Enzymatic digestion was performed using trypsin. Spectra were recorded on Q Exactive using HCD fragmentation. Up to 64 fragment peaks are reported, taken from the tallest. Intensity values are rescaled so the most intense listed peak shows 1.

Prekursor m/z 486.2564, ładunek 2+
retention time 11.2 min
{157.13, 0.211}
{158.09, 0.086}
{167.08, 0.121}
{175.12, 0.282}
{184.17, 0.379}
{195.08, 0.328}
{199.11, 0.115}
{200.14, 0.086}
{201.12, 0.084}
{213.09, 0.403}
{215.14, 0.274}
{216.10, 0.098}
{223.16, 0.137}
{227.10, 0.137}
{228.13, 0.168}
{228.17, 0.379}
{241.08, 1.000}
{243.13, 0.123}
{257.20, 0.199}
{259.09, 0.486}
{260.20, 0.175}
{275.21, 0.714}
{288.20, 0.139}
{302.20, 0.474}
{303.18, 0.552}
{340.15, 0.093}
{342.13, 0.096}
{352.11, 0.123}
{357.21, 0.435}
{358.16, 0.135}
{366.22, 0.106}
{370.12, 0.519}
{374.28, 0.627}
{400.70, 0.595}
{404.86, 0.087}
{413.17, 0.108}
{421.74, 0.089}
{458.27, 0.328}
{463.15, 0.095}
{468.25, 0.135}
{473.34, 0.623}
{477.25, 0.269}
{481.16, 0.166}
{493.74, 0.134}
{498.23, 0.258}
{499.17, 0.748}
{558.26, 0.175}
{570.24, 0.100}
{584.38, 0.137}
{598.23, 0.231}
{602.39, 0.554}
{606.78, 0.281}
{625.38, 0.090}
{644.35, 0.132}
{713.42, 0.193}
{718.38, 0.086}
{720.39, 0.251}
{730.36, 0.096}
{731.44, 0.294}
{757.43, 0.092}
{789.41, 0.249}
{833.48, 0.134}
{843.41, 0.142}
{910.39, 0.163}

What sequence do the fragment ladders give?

Given a precursor m/z of 486.2564 and a charge of 2+, the neutral mass equals 970.498 Da.

Take water plus a proton (19.018) as the start and read the y series from the C-terminus:
y2 275.21: +256.19 = a mass that would fit K + K
y3 374.28: +99.07 = V
y4 473.34: +99.06 = V
y5 602.39: +129.05 = E
y6 731.44: +129.05 = E
Interval from the last y ion to the full peptide (MH+): 240.07 = a gap, not read here

From a start of one proton (1.007), the b ions read from the N-terminal end:
b? 241.08: +240.07 = a gap, not read here
b? 370.12: +129.04 = E
b? 499.17: +129.05 = E
b? 598.23: +99.06 = V
Spacing between the final b ion and MH+ minus water: 355.26 = a gap, not read here

Putting the steps together: [240.07 Da]EEVV[256.19 Da]. This is not a full sequence.

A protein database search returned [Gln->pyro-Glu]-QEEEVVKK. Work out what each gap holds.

[Gln->pyro-Glu]-QE accounts for the 240.07 gap (calc. 240.075).
KK accounts for the 256.19 gap (calc. 256.190).
Its calculated mass is 970.497 Da, and the precursor gives 970.498.

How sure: confident
Peak identities: 275.21: y_2 +KK, 374.28: y_3 +V, 473.34: y_4 +V, 602.39: y_5 +E, 731.44: y_6 +E, 366.22: y_6++, 241.08: b_2 +[Gln->pyro-Glu]-QE, 370.12: b_3 +E, 499.17: b_4 +E, 598.23: b_5 +V, 257.20: y_2-H2O, 584.38: y_5-H2O, 713.42: y_6-H2O, 357.21: y_6-H2O++, 421.74: y_7-H2O++, 352.11: b_3-H2O, 481.16: b_4-H2O, 213.09: a_2, 342.13: a_3, 570.24: a_5, 477.25: parent-H2O++, 228.17: internal VK, 259.09: internal EE, 340.15: internal EEV-H2O, 358.16: internal EEV